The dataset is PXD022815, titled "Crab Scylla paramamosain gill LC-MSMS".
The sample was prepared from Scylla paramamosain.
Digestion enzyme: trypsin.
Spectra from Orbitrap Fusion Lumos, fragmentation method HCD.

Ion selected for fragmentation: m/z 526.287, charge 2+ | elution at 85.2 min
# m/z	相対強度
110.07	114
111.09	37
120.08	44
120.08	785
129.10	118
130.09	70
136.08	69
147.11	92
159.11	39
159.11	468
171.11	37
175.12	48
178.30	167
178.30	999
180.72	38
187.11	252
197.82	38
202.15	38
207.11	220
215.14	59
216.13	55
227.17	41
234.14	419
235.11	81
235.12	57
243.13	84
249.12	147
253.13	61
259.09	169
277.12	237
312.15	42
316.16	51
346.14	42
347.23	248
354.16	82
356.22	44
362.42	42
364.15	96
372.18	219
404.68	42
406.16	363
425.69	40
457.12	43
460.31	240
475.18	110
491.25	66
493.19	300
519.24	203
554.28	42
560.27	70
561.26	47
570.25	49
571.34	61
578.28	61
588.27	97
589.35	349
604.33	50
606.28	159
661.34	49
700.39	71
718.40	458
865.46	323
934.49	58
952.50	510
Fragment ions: F immonium (120.08); y1-H2O (129.10); y1-NH3 (130.09); y1 (147.11); a2 (159.11); b2 (187.11); int SF-CO (207.11); int EL-CO (215.14); y2-H2O (216.13); int LI (227.17); y2 (234.14); int SF (235.11); int EL (243.13); int FE-CO (249.12); int EE (259.09); int FE (277.12); b3-H2O (316.16); int SFE-H2O (346.14); y3 (347.23); int EEL-H2O (354.16); int ELI (356.22); int SFE (364.15); int EEL (372.18); int FEE (406.16); y4 (460.31); int SFEE (493.19); int FEEL (519.24); y5-H2O (571.34); y5 (589.35); y6-H2O (700.39); y6 (718.40); y7 (865.46); y8-H2O (934.49); y8 (952.50)
Shortlist:
#1 VSFEELISK: 99%
Monoisotopic mass: 1050.5597 Da | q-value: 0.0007 | Precursor neutral mass: 1050.559 Da | Order taken from the database: none